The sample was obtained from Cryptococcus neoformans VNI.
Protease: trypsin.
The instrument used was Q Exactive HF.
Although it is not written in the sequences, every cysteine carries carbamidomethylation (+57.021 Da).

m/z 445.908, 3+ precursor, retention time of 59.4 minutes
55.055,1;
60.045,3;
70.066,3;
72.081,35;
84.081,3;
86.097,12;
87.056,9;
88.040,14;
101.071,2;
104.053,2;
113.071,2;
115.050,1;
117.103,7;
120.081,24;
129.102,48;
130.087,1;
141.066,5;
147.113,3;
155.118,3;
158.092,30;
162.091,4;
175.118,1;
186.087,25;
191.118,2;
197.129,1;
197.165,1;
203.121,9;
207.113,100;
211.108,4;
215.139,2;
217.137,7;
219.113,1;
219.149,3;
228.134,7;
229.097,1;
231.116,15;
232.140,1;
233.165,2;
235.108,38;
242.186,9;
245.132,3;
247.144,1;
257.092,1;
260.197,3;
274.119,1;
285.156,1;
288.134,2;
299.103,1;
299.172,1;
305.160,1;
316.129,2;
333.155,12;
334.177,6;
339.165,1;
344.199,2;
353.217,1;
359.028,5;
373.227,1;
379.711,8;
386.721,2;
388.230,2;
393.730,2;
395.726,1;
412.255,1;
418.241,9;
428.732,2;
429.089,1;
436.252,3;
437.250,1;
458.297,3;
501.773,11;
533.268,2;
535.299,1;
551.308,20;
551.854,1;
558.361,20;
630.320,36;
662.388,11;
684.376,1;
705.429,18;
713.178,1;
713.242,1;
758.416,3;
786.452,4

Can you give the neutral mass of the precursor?
With 1.00728 as the proton mass, (m/z − 1.00728) × 3 = 1334.702 Da.

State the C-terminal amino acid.
R, that is, arginine.

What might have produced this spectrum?
* SFVMIKPDGVSR (0.99)

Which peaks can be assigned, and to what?
175.118 y1+, 418.241 y4+, 533.268 y5+, 630.320 y6+, 758.416 y7+, 379.711 y7++, 436.252 y8++, 501.773 y9++, 551.308 y10++, 235.108 b2+, 334.177 b3+, 158.092 y1-NH3+, 60.045 a1+, 207.113 a2+, 203.121 int(VM-CO), 217.137 int(MI-CO), 219.149 int(FV-CO), 231.116 int(VM), 242.186 int(IK), 245.132 int(MI), 247.144 int(FV), 344.199 int(VMI), 373.227 int(MIK), 70.066 imm(P), 72.081 imm(V), 84.081 imm(K-NH3), 86.097 imm(L/I), 88.040 imm(D), 104.053 imm(M), 120.081 imm(F)